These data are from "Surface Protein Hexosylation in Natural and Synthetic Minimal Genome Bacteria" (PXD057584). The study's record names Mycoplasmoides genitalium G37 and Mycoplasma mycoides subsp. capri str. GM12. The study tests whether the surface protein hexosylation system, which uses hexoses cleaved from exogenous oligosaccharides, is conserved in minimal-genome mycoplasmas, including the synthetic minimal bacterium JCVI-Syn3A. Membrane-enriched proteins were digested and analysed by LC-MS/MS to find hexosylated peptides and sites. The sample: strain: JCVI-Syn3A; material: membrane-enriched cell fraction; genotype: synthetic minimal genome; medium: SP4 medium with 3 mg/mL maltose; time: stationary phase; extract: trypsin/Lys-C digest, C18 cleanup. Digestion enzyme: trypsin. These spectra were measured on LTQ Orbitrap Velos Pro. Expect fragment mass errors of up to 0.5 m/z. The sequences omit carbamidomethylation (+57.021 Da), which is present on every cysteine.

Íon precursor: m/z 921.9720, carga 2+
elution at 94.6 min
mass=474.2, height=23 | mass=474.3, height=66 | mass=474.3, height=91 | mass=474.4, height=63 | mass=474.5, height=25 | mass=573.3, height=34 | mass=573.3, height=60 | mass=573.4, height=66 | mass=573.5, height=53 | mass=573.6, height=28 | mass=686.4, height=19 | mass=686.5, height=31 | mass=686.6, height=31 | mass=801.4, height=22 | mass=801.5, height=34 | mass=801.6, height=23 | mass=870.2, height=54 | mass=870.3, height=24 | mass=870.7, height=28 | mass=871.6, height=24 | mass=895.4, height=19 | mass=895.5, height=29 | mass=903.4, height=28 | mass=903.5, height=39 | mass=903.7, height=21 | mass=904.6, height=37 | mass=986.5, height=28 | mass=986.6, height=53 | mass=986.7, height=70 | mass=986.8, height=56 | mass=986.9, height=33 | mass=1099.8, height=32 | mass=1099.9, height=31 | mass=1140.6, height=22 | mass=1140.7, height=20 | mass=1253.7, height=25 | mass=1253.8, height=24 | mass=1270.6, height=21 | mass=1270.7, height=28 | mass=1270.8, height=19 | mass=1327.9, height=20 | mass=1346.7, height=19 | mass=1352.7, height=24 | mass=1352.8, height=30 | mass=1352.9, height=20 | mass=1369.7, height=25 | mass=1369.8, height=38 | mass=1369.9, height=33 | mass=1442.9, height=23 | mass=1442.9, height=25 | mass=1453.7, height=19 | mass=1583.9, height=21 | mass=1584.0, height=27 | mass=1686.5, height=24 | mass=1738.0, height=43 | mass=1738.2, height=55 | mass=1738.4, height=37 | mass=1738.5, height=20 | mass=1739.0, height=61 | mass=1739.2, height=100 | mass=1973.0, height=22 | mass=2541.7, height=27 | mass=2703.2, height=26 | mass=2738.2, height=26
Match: LEASDNNIDNAIVWLR [0.90]
Mods: none
Precursor error: +1.2 ppm
Share of listed intensity explained: 23%
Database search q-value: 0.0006
Measured neutral mass: 1841.929 Da
Cleavage: one end was not made by the enzyme
Fragment matches: {"474.3": "y3", "573.4": "y4", "686.5": "y5", "986.7": "y8", "1099.8": "y9", "1327.9": "y11", "1442.9": "y12", "1270.7": "b12", "1369.8": "b13", "1584.0": "y14-NH3", "1140.6": "b11-NH3", "1253.7": "b12-NH3", "1352.8": "b13-NH3"}